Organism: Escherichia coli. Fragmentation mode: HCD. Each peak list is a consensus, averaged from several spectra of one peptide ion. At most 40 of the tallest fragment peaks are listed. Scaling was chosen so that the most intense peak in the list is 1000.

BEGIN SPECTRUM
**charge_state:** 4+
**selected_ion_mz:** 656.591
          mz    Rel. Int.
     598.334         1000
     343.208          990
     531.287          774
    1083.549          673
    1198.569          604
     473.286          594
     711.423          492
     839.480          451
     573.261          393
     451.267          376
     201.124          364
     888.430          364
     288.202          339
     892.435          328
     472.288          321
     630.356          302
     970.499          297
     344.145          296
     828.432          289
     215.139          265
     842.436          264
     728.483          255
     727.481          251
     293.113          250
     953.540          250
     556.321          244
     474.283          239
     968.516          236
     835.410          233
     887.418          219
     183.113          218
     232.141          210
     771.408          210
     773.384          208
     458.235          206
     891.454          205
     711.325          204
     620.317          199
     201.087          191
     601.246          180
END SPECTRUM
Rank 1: EAGRLDSLQ[Deamidated]LLHFHLGSQM[Oxidation]ANIR (prob. 60%) / EAGRLDSLQLLHFHLGSQM[Oxidation]AN[Deamidated]IR (prob. 20%) / EAGRLDSLQLLHFHLGSQ[Deamidated]M[Oxidation]ANIR (prob. 5%)
Organism: Escherichia coli
Interpreted peaks for the leading candidate: {"288.202": "y2", "473.286": "y4", "620.317": "y5", "835.410": "y7", "892.435": "y8", "891.454": "y15++", "201.087": "b2", "842.436": "b8", "556.321": "y5-CH4SO", "771.408": "y7-CH4SO", "828.432": "y8-CH4SO", "474.283": "y4 isotope"}